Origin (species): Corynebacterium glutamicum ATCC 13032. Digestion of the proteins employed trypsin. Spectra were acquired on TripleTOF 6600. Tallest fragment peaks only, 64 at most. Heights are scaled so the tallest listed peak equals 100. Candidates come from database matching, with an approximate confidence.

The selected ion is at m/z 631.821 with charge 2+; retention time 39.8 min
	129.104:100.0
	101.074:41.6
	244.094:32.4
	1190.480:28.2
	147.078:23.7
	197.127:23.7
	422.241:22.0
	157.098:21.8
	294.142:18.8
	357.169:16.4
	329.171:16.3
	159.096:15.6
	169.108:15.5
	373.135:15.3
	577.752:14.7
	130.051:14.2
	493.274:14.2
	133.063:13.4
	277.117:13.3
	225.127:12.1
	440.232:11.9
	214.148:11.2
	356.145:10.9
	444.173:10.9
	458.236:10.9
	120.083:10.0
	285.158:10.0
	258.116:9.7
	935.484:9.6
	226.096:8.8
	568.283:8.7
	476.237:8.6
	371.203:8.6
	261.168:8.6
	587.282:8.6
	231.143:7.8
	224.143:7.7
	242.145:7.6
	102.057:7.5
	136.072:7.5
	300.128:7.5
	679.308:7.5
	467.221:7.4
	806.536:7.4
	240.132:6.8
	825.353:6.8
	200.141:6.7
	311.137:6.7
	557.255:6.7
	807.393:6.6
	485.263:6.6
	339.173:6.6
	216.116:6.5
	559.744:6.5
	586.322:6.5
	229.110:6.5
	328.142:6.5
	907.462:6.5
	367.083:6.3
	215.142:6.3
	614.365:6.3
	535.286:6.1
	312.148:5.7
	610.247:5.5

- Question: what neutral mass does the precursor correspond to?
  1261.627 Da, where the mass equals 2 times (m/z − 1.00728).

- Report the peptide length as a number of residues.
  11 residues.

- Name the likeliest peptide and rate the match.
  GVQLDQEAKFQ
How sure: 0.99
Alternatives: none in contention

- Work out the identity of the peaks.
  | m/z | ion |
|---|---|
| 129.104 | a(2) |
| 147.078 | y(1) |
| 422.241 | y(3) |
| 157.098 | b(2) |
| 294.142 | y(2) |
| 373.135 | internal-DQE |
| 130.051 | y(1)-NH3 |
| 493.274 | y(4) |
| 277.117 | y(2)-NH3 |
| 444.173 | internal-DQEA |
| 120.083 | imm F |
| 285.158 | b(3) |
| 102.057 | imm E |
| 485.263 | b(9)²⁺ |

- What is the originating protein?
  Methionyl-tRNA formyltransferase (fmt, Q8NQ47), residues 305 to 315.

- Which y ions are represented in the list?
  y1, y2, y3 and y4.

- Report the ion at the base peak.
  The ion a(2) accounts for m/z 129.104: the first 2 residues (GV), charge 1+, minus CO.

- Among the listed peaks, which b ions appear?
  b2, b3 and b9.